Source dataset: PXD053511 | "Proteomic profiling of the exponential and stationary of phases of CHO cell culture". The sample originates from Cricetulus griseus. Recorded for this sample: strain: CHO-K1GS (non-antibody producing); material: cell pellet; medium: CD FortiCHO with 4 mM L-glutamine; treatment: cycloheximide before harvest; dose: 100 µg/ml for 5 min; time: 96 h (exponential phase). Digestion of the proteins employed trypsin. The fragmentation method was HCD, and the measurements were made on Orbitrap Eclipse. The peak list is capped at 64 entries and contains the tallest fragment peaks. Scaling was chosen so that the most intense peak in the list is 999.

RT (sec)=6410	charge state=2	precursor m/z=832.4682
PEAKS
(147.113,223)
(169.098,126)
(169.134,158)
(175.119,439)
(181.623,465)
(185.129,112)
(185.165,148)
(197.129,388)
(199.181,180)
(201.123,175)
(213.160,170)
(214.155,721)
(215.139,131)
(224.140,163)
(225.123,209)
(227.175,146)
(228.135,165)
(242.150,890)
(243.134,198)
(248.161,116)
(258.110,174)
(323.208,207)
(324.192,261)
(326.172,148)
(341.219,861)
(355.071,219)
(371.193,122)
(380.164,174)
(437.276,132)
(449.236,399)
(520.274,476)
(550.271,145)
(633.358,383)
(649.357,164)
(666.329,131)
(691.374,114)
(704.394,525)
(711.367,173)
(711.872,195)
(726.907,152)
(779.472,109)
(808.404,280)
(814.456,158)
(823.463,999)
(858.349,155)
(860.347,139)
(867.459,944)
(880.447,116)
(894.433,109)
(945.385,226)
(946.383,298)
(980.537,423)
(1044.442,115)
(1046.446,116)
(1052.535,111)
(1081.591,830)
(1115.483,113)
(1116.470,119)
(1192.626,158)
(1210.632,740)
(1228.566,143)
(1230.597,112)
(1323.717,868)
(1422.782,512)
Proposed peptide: QLVLETLYALASNTK
ID confidence: 99%
Other possibilities: n/a
Modifications: none
Elemental formula: C75H126N18O24
Calculated monoisotopic mass: 1662.9192 Da
Error: +1.6 ppm
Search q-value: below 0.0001
Residues whose order the peaks leave open: Q1-L2, S12-N13
Ions assigned: y1 (147.113); y2 (248.161); y4 (449.236); y5 (520.274); y6 (633.358); y7 (704.394); y8 (867.459); y9 (980.537); y10 (1081.591); y11 (1210.632); y12 (1323.717); y13 (1422.782); b2 (242.150); b3 (341.219); y11-H2O (1192.626); b2-H2O (224.140); b2-NH3 (225.123); b3-H2O (323.208); b3-NH3 (324.192); b4-NH3 (437.276); b7-H2O (779.472); a2 (214.155); p-H2O++ (823.463); int(AL) (185.129); int(LV-CO) (185.165); int(TL-H2O) (197.129); int(LV) (213.160); int(TL) (215.139); int(LE) (243.134)